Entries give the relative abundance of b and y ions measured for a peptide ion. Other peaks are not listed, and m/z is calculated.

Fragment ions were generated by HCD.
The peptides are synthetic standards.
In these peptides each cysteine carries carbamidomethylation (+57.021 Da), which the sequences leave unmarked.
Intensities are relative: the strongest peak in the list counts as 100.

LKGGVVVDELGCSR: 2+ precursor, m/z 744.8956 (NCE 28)
MZ=175.119 | rel_int=3.0 | label=y1
MZ=242.186 | rel_int=25.0 | label=b2
MZ=262.151 | rel_int=2.0 | label=y2
MZ=299.208 | rel_int=4.0 | label=b3
MZ=356.229 | rel_int=3.0 | label=b4
MZ=422.182 | rel_int=2.0 | label=y3
MZ=455.298 | rel_int=19.0 | label=b5
MZ=479.203 | rel_int=12.0 | label=y4
MZ=554.366 | rel_int=18.0 | label=b6
MZ=592.287 | rel_int=11.0 | label=y5
MZ=653.434 | rel_int=12.0 | label=b7
MZ=688.354 | rel_int=48.0 | label=y13^2+
MZ=721.330 | rel_int=22.0 | label=y6
MZ=768.461 | rel_int=8.0 | label=b8
MZ=836.357 | rel_int=36.0 | label=y7
MZ=897.504 | rel_int=3.0 | label=b9
MZ=935.425 | rel_int=49.0 | label=y8
MZ=1010.588 | rel_int=4.0 | label=b10
MZ=1034.494 | rel_int=58.0 | label=y9
MZ=1133.562 | rel_int=9.0 | label=y10
MZ=1190.583 | rel_int=12.0 | label=y11
MZ=1247.605 | rel_int=100.0 | label=y12

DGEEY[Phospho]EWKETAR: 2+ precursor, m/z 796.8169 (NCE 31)
MZ=173.056 | rel_int=15.0 | label=b2
MZ=175.119 | rel_int=32.0 | label=y1
MZ=246.156 | rel_int=17.0 | label=y2
MZ=302.098 | rel_int=35.0 | label=b3
MZ=347.204 | rel_int=45.0 | label=y3
MZ=395.714 | rel_int=2.0 | label=y6^2+
MZ=431.141 | rel_int=19.0 | label=b4
MZ=476.246 | rel_int=85.0 | label=y4
MZ=581.750 | rel_int=39.0 | label=y8^2+
MZ=604.341 | rel_int=80.0 | label=y5
MZ=646.271 | rel_int=44.0 | label=y9^2+
MZ=674.171 | rel_int=16.0 | label=b5
MZ=710.793 | rel_int=12.0 | label=y10^2+
MZ=739.303 | rel_int=100.0 | label=y11^2+
MZ=790.421 | rel_int=84.0 | label=y6
MZ=803.213 | rel_int=22.0 | label=b6
MZ=919.463 | rel_int=63.0 | label=y7
MZ=989.292 | rel_int=11.0 | label=b7
MZ=1117.387 | rel_int=2.0 | label=b8
MZ=1162.493 | rel_int=51.0 | label=y8
MZ=1246.430 | rel_int=10.0 | label=b9
MZ=1291.535 | rel_int=16.0 | label=y9

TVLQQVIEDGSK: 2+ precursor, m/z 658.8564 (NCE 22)
MZ=147.113 | rel_int=2.0 | label=y1
MZ=201.123 | rel_int=61.0 | label=b2
MZ=234.145 | rel_int=1.0 | label=y2
MZ=291.166 | rel_int=7.0 | label=y3
MZ=314.207 | rel_int=20.0 | label=b3
MZ=406.193 | rel_int=10.0 | label=y4
MZ=438.227 | rel_int=1.0 | label=y8^2+
MZ=442.266 | rel_int=12.0 | label=b4
MZ=502.256 | rel_int=13.0 | label=y9^2+
MZ=535.236 | rel_int=20.0 | label=y5
MZ=558.798 | rel_int=100.0 | label=y10^2+
MZ=570.325 | rel_int=10.0 | label=b5
MZ=608.333 | rel_int=4.0 | label=y11^2+
MZ=648.320 | rel_int=33.0 | label=y6
MZ=669.393 | rel_int=12.0 | label=b6
MZ=747.388 | rel_int=30.0 | label=y7
MZ=782.477 | rel_int=5.0 | label=b7
MZ=875.447 | rel_int=45.0 | label=y8
MZ=911.520 | rel_int=2.0 | label=b8
MZ=1003.505 | rel_int=31.0 | label=y9
MZ=1026.547 | rel_int=2.0 | label=b9
MZ=1116.589 | rel_int=51.0 | label=y10

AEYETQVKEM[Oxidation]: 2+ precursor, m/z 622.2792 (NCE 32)
MZ=166.053 | rel_int=9.5 | label=y1
MZ=201.087 | rel_int=85.7 | label=b2
MZ=295.096 | rel_int=15.5 | label=y2
MZ=364.150 | rel_int=27.4 | label=b3
MZ=423.191 | rel_int=98.8 | label=y3
MZ=493.193 | rel_int=6.0 | label=b4
MZ=522.259 | rel_int=71.4 | label=y4
MZ=650.318 | rel_int=27.4 | label=y5
MZ=722.299 | rel_int=3.6 | label=b6
MZ=751.365 | rel_int=100.0 | label=y6
MZ=880.408 | rel_int=41.7 | label=y7
MZ=1043.471 | rel_int=33.3 | label=y8

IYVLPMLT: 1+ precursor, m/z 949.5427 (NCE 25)
MZ=233.150 | rel_int=3.0 | label=y2
MZ=277.155 | rel_int=15.0 | label=b2
MZ=364.190 | rel_int=2.0 | label=y3
MZ=376.223 | rel_int=49.0 | label=b3
MZ=461.243 | rel_int=100.0 | label=y4
MZ=489.307 | rel_int=12.0 | label=b4
MZ=574.327 | rel_int=18.0 | label=y5
MZ=586.360 | rel_int=4.0 | label=b5
MZ=673.395 | rel_int=2.0 | label=y6
MZ=717.400 | rel_int=16.0 | label=b6
MZ=830.484 | rel_int=13.0 | label=b7

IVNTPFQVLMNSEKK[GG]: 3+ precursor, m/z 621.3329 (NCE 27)
MZ=213.160 | rel_int=61.0 | label=b2
MZ=261.156 | rel_int=19.0 | label=y1
MZ=327.203 | rel_int=12.0 | label=b3
MZ=360.188 | rel_int=3.0 | label=y5^2+
MZ=389.251 | rel_int=14.0 | label=y2
MZ=425.708 | rel_int=7.0 | label=y6^2+
MZ=428.250 | rel_int=15.0 | label=b4
MZ=482.250 | rel_int=7.0 | label=y7^2+
MZ=518.293 | rel_int=12.0 | label=y3
MZ=525.303 | rel_int=3.0 | label=b5
MZ=531.784 | rel_int=3.0 | label=y8^2+
MZ=595.814 | rel_int=3.0 | label=y9^2+
MZ=605.325 | rel_int=30.0 | label=y4
MZ=669.348 | rel_int=12.0 | label=y10^2+
MZ=672.372 | rel_int=6.0 | label=b6
MZ=717.874 | rel_int=100.0 | label=y11^2+
MZ=719.368 | rel_int=82.0 | label=y5
MZ=768.398 | rel_int=29.0 | label=y12^2+
MZ=800.430 | rel_int=27.0 | label=b7
MZ=801.421 | rel_int=11.0 | label=b14^2+
MZ=825.419 | rel_int=60.0 | label=y13^2+
MZ=850.409 | rel_int=92.0 | label=y6
MZ=874.954 | rel_int=18.0 | label=y14^2+
MZ=899.499 | rel_int=35.0 | label=b8
MZ=963.493 | rel_int=56.0 | label=y7
MZ=1012.583 | rel_int=9.0 | label=b9
MZ=1062.561 | rel_int=23.0 | label=y8
MZ=1190.620 | rel_int=8.0 | label=y9
MZ=1337.688 | rel_int=3.0 | label=y10
MZ=1434.741 | rel_int=10.0 | label=y11

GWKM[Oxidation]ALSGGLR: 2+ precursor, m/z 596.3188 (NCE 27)
MZ=175.119 | rel_int=5.3 | label=y1
MZ=244.108 | rel_int=15.8 | label=b2
MZ=372.203 | rel_int=10.5 | label=b3
MZ=402.246 | rel_int=10.5 | label=y4
MZ=474.768 | rel_int=100.0 | label=y9^2+
MZ=489.278 | rel_int=26.3 | label=y5
MZ=519.238 | rel_int=10.5 | label=b4
MZ=567.808 | rel_int=10.5 | label=y10^2+
MZ=590.276 | rel_int=10.5 | label=b5
MZ=602.362 | rel_int=21.1 | label=y6
MZ=673.399 | rel_int=47.4 | label=y7
MZ=703.360 | rel_int=10.5 | label=b6
MZ=820.435 | rel_int=63.1 | label=y8
MZ=948.530 | rel_int=10.5 | label=y9

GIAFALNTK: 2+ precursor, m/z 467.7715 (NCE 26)
MZ=147.113 | rel_int=2.0 | label=y1
MZ=171.113 | rel_int=56.0 | label=b2
MZ=242.150 | rel_int=25.0 | label=b3
MZ=248.160 | rel_int=4.0 | label=y2
MZ=347.200 | rel_int=5.0 | label=y6^2+
MZ=362.203 | rel_int=11.0 | label=y3
MZ=382.719 | rel_int=5.0 | label=y7^2+
MZ=389.218 | rel_int=2.0 | label=b4
MZ=460.255 | rel_int=1.0 | label=b5
MZ=475.287 | rel_int=17.0 | label=y4
MZ=546.325 | rel_int=52.0 | label=y5
MZ=693.393 | rel_int=49.0 | label=y6
MZ=764.430 | rel_int=100.0 | label=y7